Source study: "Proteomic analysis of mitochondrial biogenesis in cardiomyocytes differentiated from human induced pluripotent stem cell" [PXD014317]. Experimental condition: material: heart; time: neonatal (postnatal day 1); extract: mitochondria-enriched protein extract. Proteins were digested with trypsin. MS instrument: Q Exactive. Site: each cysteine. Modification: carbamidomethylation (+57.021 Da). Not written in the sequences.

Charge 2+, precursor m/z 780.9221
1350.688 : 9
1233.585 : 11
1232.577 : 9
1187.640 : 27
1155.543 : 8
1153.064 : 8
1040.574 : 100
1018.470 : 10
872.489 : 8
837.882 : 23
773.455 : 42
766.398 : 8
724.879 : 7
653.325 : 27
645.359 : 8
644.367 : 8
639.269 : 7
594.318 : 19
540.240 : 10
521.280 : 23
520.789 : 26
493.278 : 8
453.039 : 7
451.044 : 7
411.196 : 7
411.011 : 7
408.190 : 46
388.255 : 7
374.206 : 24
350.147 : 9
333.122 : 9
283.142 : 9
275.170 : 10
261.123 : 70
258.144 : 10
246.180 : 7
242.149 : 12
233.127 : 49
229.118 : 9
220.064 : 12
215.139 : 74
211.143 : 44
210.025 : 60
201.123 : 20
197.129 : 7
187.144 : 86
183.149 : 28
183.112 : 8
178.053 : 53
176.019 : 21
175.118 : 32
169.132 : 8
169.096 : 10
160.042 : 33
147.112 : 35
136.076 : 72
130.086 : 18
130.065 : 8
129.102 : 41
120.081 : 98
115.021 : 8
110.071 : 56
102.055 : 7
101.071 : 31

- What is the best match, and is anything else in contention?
  #1 IPYFPANQEILQK 99%

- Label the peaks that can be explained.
  101.071: imm. Q
102.055: imm. E
120.081: imm. F
129.102: y1-H2O
130.086: y1-NH3
136.076: imm. Y
147.112: y1
183.149: a2
211.143: b2
258.144: y2-NH3
275.170: y2
283.142: internal PAN
374.206: b3
388.255: y3
408.190: internal PYF
411.196: internal PANQ
493.278: a4
520.789: y9++
521.280: b4
540.240: internal PANQE
594.318: y10++
653.325: internal PANQEI
872.489: y7
1040.574: y9
1187.640: y10
1350.688: y11

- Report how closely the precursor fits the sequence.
  From the calculated m/z, 780.9247, an error of -3.3 ppm follows.